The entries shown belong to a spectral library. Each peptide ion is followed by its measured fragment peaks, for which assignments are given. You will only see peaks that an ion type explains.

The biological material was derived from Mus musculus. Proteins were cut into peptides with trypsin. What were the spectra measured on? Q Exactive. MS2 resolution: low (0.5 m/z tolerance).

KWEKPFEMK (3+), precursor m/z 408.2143
129.1	21	y1-H2O
147.1	10	y1
278.1	30	y2
427.2	17	b3-NH3
444.2	15	b3
446.0	17	y7-H2O++
473.3	17	b7++
539.3	44	b8++
547.8	100	y8++
554.4	13	y4 or b4-H2O
651.4	25	y5
779.6	6	y6
Assignment confidence: very strong

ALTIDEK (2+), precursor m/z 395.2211
128.9	9	y1-H2O
147.1	6	y1
157.0	15	a2
185.0	19	b2
258.1	68	a3
303.2	4	y5++
399.3	5	b4
496.3	64	b5-H2O
504.3	18	y4
514.4	4	b5
587.4	7	y5-H2O
605.4	100	y5
615.3	7	a6
643.3	7	b6
Assignment confidence: strong

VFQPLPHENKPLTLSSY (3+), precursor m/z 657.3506
219.0	2	a2
247.4	2	b2
682.4	2	b6
693.6	7	y12++
780.5	4	y7
798.6	100	y14++
808.1	2	b14++
853.9	48	y15-H2O++ or y15-NH3++
862.6	13	y15++
895.2	5	b16++
936.2	6	y16++
Assignment confidence: very strong

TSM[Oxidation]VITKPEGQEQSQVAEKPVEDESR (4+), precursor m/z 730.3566
262.2	6	y2
417.3	4	b4-H2O
480.4	5	y8++
548.4	4	b5
580.4	12	y10++
635.4	7	y5
757.6	32	y20+++
791.3	100	y21+++
801.6	13	y14++
862.0	68	y23+++
866.3	26	y15++
911.2	35	y24+++
958.7	13	y17++
1071.9	52	y19++
1088.6	4	y9
Assignment confidence: very strong